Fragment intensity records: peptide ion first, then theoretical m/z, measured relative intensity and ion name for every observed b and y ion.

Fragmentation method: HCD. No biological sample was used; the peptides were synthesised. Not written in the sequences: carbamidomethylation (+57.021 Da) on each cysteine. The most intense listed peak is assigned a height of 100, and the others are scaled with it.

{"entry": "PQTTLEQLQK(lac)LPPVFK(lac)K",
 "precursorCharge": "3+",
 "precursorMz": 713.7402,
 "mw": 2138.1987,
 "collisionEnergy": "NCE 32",
 "masses": [147.113, 226.119, 297.186, 327.166, 345.713, 347.229, 394.239, 428.214, 494.297, 541.298, 550.839, 593.366, 614.869, 620.333, 670.341, 690.419, 735.440, 787.471, 798.399, 900.555, 911.483, 1039.542, 1100.671, 1228.730, 1239.658, 1352.742],
 "heights": [3, 6, 1, 6, 6, 2, 34, 7, 12, 5, 1, 1, 1, 20, 8, 10, 1, 100, 16, 6, 10, 14, 3, 1, 2, 1],
 "ann": ["y1", "b2", "y4^2+", "b3", "y5^2+", "y2", "y6^2+", "b4", "y3", "b5", "y8^2+", "y4", "y9^2+", "b10^2+", "b6", "y5", "y11^2+", "y6", "b7", "y7", "b8", "b9", "y8", "y9", "b10", "b11"]}

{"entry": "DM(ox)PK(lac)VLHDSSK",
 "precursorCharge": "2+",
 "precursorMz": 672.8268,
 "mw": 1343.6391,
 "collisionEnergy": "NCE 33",
 "masses": [147.113, 234.145, 263.070, 321.177, 436.204, 493.269, 541.796, 556.258, 560.238, 573.263, 615.313, 659.307, 686.347, 785.415, 985.531, 1024.477, 1082.584],
 "heights": [11, 7, 25, 13, 13, 4, 100, 1, 4, 24, 3, 3, 29, 32, 13, 2, 99],
 "ann": ["y1", "y2", "b2", "y3", "y4", "y8^2+", "y9^2+", "b9^2+", "b4", "y5", "y10^2+", "b5", "y6", "y7", "y8", "b8", "y9"]}

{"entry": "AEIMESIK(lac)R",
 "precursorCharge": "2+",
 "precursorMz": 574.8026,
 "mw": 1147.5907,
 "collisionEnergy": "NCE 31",
 "masses": [175.119, 201.087, 314.171, 352.701, 375.235, 418.221, 445.212, 474.763, 488.319, 539.284, 575.351, 661.286, 704.394, 835.434, 948.518, 974.486, 1077.561],
 "heights": [11, 39, 17, 1, 5, 2, 1, 1, 4, 1, 100, 1, 28, 40, 19, 1, 1],
 "ann": ["y1", "b2", "b3", "y5^2+", "y2", "y6^2+", "b4", "y7^2+", "y3", "y8^2+", "y4", "b6", "y5", "y6", "y7", "b8", "y8"]}

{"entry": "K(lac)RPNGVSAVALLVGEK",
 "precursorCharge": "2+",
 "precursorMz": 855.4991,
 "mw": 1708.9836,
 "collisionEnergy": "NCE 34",
 "masses": [147.113, 276.155, 333.177, 357.224, 432.245, 441.743, 491.277, 526.796, 545.329, 583.338, 658.413, 724.410, 729.451, 811.442, 882.479, 981.548, 1052.585, 1165.669, 1278.753, 1353.774, 1377.821, 1434.843, 1563.885],
 "heights": [58, 10, 86, 16, 60, 31, 75, 100, 32, 38, 14, 11, 13, 10, 34, 27, 71, 64, 48, 15, 41, 22, 24],
 "ann": ["y1", "y2", "y3", "b2", "y4", "b8^2+", "b9^2+", "b10^2+", "y5", "b11^2+", "y6", "b6", "y7", "b7", "b8", "b9", "b10", "b11", "b12", "y14", "b13", "b14", "b15"]}

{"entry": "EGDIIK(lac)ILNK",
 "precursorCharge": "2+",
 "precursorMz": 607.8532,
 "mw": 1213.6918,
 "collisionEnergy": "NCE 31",
 "masses": [147.113, 261.156, 302.098, 344.224, 374.240, 400.766, 415.182, 487.324, 528.266, 543.332, 687.440, 728.383, 800.524, 913.608, 1028.635, 1085.656],
 "heights": [100, 23, 24, 1, 23, 8, 9, 38, 5, 3, 51, 4, 36, 5, 2, 1],
 "ann": ["y1", "y2", "b3", "y5^2+", "y3", "y6^2+", "b4", "y4", "b5", "y9^2+", "y5", "b6", "y6", "y7", "y8", "y9"]}

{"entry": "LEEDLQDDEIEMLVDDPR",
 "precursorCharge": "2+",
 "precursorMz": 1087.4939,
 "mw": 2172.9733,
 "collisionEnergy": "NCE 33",
 "masses": [175.119, 243.134, 372.177, 843.373, 844.396, 958.400, 974.461, 1087.443, 1787.789],
 "heights": [7, 1, 1, 12, 1, 1, 1, 100, 1],
 "ann": ["y1", "b2", "b3", "b7", "y14^2+", "b8", "y8", "b9", "b15"]}

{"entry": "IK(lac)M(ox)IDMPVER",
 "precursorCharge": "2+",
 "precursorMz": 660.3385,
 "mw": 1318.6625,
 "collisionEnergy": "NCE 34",
 "masses": [175.119, 304.162, 314.207, 316.165, 403.230, 461.243, 500.283, 603.797, 631.323, 689.354, 746.350, 859.434, 1006.470, 1206.586],
 "heights": [44, 6, 68, 6, 4, 16, 45, 8, 100, 4, 57, 68, 70, 7],
 "ann": ["y1", "y2", "b2", "y5^2+", "y3", "b3", "y4", "y9^2+", "y5", "b5", "y6", "y7", "y8", "y9"]}

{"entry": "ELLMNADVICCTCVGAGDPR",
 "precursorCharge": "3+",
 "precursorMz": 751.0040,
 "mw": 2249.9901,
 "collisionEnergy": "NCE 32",
 "masses": [175.119, 194.103, 243.134, 272.172, 387.199, 444.220, 466.716, 487.258, 515.257, 572.279, 601.301, 671.347, 683.289, 732.823, 787.365, 790.337, 831.378, 886.434, 932.425, 948.397, 999.518, 1061.481, 1092.456, 1159.549, 1252.487, 1365.571],
 "heights": [13, 1, 25, 100, 2, 5, 1, 1, 4, 27, 1, 9, 1, 1, 2, 1, 5, 3, 3, 2, 4, 1, 3, 1, 1, 1],
 "ann": ["y1", "y3^2+", "b2", "y2", "y3", "y4", "y9^2+", "b4", "y5", "y6", "b5", "y7", "y12^2+", "y13^2+", "b7", "y14^2+", "y8", "b8", "y9", "y17^2+", "b9", "y19^2+", "y10", "b10", "y11", "y12"]}

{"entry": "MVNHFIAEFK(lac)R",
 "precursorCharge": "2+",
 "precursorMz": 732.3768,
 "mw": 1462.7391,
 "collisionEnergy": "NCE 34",
 "masses": [175.119, 231.116, 375.235, 407.207, 522.303, 560.301, 651.346, 666.857, 722.383, 835.467, 982.536, 1119.595],
 "heights": [24, 4, 3, 2, 13, 13, 13, 1, 56, 66, 100, 14],
 "ann": ["y1", "b2", "y2", "b7^2+", "y3", "y8^2+", "y4", "y10^2+", "y5", "y6", "y7", "y8"]}

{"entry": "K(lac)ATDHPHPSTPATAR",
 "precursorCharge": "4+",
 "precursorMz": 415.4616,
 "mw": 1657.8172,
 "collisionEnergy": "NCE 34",
 "masses": [175.119, 246.156, 258.150, 272.160, 347.204, 418.241, 430.206, 515.294, 625.294, 859.406],
 "heights": [62, 24, 37, 33, 100, 91, 30, 71, 31, 48],
 "ann": ["y1", "y2", "y5^2+", "b2", "y3", "y4", "b7^2+", "y5", "b5", "b7"]}

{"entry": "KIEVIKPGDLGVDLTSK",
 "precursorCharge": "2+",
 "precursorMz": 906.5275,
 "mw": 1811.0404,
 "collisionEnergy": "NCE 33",
 "masses": [147.113, 234.145, 242.186, 335.193, 371.229, 448.277, 470.297, 563.304, 583.381, 615.340, 625.379, 682.893, 711.476, 719.393, 785.938, 832.477, 833.475, 842.480, 947.504, 980.578, 1004.526, 1101.579, 1229.674, 1249.751, 1342.758, 1364.778, 1441.826, 1570.869],
 "heights": [10, 8, 8, 11, 9, 14, 22, 8, 25, 5, 4, 5, 16, 6, 5, 15, 5, 5, 4, 4, 8, 100, 37, 3, 17, 7, 8, 6],
 "ann": ["y1", "y2", "b2", "y3", "b3", "y4", "b4", "y5", "b5", "y12^2+", "b12^2+", "b13^2+", "b6", "y7", "y15^2+", "y8", "b16^2+", "y16^2+", "y9", "b9", "y10", "y11", "y12", "b12", "y13", "b13", "y14", "y15"]}

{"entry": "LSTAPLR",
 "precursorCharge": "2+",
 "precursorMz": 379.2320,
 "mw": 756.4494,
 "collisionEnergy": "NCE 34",
 "masses": [175.119, 201.123, 288.203, 385.256, 456.293, 557.341, 644.373],
 "heights": [100, 20, 22, 26, 14, 4, 100],
 "ann": ["y1", "b2", "y2", "y3", "y4", "y5", "y6"]}

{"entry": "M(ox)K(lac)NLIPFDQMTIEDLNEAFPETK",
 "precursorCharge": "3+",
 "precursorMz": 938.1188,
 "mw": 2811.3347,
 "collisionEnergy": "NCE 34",
 "masses": [147.113, 248.160, 311.166, 348.159, 377.203, 411.206, 462.202, 474.256, 575.286, 621.324, 688.370, 692.361, 821.404, 932.491, 935.447, 1047.518, 1048.531, 1163.558, 1175.577, 1292.600, 1405.685, 1407.665, 1506.732],
 "heights": [8, 34, 2, 29, 1, 1, 24, 100, 62, 20, 45, 10, 5, 2, 9, 1, 6, 10, 2, 13, 6, 1, 5],
 "ann": ["y1", "y2", "y5^2+", "b2", "y3", "y7^2+", "b3", "y4", "b4", "y5", "b5", "y6", "y7", "b7", "y8", "b8", "y9", "y10", "b9", "y11", "y12", "b11", "y13"]}